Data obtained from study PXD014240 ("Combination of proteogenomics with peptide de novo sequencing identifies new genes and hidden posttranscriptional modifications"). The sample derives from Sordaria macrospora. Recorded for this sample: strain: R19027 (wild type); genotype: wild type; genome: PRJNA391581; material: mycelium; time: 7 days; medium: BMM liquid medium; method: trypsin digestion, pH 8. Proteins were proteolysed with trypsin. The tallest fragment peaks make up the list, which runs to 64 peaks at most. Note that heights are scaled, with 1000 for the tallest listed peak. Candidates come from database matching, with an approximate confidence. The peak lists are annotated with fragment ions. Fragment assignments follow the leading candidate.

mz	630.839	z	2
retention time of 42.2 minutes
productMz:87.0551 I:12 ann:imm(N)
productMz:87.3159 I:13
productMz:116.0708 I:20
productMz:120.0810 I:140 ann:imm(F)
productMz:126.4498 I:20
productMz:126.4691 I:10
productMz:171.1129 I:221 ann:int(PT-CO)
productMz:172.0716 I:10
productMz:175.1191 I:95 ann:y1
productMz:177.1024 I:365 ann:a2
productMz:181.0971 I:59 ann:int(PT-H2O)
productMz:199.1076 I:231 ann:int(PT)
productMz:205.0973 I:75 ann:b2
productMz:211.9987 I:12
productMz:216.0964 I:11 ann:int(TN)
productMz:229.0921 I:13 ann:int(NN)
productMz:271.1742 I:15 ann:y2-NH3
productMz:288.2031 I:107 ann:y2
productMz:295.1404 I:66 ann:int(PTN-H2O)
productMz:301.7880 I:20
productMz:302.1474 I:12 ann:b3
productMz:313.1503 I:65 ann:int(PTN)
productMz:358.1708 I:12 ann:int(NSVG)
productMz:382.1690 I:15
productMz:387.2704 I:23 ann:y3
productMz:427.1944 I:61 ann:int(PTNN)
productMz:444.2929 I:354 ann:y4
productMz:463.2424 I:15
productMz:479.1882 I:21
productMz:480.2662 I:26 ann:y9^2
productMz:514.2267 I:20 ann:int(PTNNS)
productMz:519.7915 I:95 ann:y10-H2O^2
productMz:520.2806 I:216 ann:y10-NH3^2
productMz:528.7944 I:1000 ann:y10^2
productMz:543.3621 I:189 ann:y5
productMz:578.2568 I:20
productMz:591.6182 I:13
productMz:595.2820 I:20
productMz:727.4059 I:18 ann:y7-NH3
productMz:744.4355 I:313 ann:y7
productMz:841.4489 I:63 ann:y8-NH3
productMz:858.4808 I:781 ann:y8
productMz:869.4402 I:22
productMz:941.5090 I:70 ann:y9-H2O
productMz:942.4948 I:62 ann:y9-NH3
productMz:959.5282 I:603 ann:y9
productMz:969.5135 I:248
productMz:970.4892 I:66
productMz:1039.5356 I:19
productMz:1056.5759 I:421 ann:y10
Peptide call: GFPTNNSVGVLR 99%
PTMs: none
Molecular formula: C55H89N17O17
Intensity explained: 91%
Bonds covered: 9 of 11
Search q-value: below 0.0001
Source protein: Coatomer subunit delta (SMACR_01924, A0A8S8ZHH7)
Organism: Sordaria macrospora
Precursor neutral mass: 1259.663 Da